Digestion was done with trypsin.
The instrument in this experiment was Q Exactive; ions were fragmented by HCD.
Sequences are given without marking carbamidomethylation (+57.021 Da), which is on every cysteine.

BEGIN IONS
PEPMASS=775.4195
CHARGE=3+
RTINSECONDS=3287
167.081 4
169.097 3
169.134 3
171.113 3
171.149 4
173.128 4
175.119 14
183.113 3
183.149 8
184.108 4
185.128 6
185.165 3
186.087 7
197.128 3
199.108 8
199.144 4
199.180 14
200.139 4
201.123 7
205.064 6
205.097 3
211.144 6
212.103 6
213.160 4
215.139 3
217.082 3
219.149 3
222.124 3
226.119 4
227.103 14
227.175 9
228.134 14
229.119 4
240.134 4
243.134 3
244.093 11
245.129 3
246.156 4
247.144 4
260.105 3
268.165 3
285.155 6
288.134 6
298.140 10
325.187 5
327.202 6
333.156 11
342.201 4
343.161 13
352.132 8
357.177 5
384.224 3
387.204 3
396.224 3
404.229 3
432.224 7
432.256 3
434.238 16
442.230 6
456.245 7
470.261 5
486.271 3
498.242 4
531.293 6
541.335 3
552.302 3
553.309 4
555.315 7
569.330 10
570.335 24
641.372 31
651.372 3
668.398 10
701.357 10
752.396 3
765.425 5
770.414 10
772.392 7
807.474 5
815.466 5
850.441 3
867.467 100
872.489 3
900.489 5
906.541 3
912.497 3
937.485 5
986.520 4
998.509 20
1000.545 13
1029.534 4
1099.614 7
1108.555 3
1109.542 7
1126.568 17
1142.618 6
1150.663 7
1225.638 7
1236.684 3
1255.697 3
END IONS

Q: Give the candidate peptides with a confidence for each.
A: LIDQVVFGQVVQMPEAPNIAR
Certainty: 99%
Alternatives: none

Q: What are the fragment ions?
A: y1 175.119; y2 246.156; y5 570.335; y6 641.372; y7 770.414; y8 867.467; y8^2 434.238; y9 998.509; y10 1126.568; y11 1225.638; b2 227.175; b3 342.201; b4 470.261; b5 569.330; b6 668.398; b7 815.466; b8 872.489; b9 1000.545; b10 1099.614; y5-17 553.309; y8-17 850.441; y10-18 1108.555; y10-17 1109.542; b5-17 552.302; b6-17 651.372; a2 199.180; a5 541.335; int AP 169.097; int VV-28 171.149; int PN-28 184.108; int IA 185.128; int GQ 186.087; int PE-28 199.108; int VV 199.144; int QV-28 200.139; int ID-28 201.123; int FG 205.097; int PN 212.103; int VF-28 219.149; int PE 227.103; int QV 228.134; int ID 229.119; int DQ 244.093; int VF 247.144; int QM 260.105; int GQV 285.155; int PEA 298.140; int PNI 325.187; int QVV 327.202; int FGQ 333.156; int DQV 343.161; int IDQ 357.177; int GQVV 384.224; int APNI 396.224; int VFGQ 432.224; int DQVV 442.230; int IDQV 456.245

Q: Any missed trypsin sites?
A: Count: 0.

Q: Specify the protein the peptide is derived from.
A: 3-ketoacyl-CoA thiolase (fadI, B6EJ26), residues 69 to 89.